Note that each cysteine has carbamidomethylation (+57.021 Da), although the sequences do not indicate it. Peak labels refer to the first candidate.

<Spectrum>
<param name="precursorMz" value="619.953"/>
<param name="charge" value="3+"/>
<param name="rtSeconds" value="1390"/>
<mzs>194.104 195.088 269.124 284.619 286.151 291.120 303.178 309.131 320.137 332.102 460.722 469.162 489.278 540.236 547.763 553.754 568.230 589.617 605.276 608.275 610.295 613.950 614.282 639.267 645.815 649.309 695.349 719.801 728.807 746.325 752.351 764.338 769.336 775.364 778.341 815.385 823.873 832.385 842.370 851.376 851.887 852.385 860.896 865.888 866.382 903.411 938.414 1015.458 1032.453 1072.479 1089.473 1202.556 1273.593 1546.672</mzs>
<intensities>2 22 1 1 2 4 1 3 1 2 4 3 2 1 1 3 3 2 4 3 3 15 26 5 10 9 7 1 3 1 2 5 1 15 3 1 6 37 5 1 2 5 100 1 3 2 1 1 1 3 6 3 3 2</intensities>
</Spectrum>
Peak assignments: 303.178 [y2 +QR] | 489.278 [y4 +SV] | 649.309 [y5 +C] | 764.338 [y6 +D] | 460.722 [y7++ +R] | 553.754 [y9++ +GE] | 610.295 [y10++ +L] | 645.815 [y11++ +A] | 695.349 [y12++ +V] | 775.364 [y13++ +C] | 832.385 [y14++ +N] | 860.896 [y15++ +G] | 195.088 [b2 +HG] | 309.131 [b3 +N] | 469.162 [b4 +C] | 568.230 [b5 +V] | 284.619 [b5++] | 639.267 [b6 +A] | 320.137 [b6++] | 752.351 [b7 +L] | 938.414 [b9 +GE] | 547.763 [b10++ +R] | 605.276 [b11++ +D] | 728.807 [b13++ +CS] | 778.341 [b14++ +V] | 842.370 [b15++ +Q] | 286.151 [y2-NH3] | 746.325 [y6-H2O] | 903.411 [y7-NH3] | 1032.453 [y8-NH3] | 1089.473 [y9-NH3] | 1202.556 [y10-NH3] | 1273.593 [y11-NH3] | 823.873 [y14-NH3++] | 851.887 [y15-H2O++] | 852.385 [y15-NH3++] | 291.120 [b3-H2O] | 719.801 [b13-H2O++] | 769.336 [b14-H2O++] | 540.236 [a5] | 613.950 [p-H2O+++] | 614.282 [p-NH3+++] | 332.102 [internal-GNC]
Peptide: HGNCVALGERDCSVQR (prob. 99%)
Formula: C72H120N28O26S2 | Monoisotopic mass: 1856.8370 Da | Share of listed intensity explained: 94% | Bonds covered: 14 of 15 | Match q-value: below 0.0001 | From protein: Acetyl-CoA hydrolase (CTHT_0015140, G0S1X1) | Measured neutral mass: 1856.837 Da | Order not fixed by the main ion series: G8-E9

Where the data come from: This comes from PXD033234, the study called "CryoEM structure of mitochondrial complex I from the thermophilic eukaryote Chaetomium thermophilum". Species of origin: Thermochaetoides thermophila. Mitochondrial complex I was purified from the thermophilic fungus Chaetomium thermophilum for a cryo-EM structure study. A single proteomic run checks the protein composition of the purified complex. Sample details: material: purified mitochondrial complex I. Proteins were proteolysed with trypsin. Fragmentation: HCD; instrument: Orbitrap Fusion Lumos.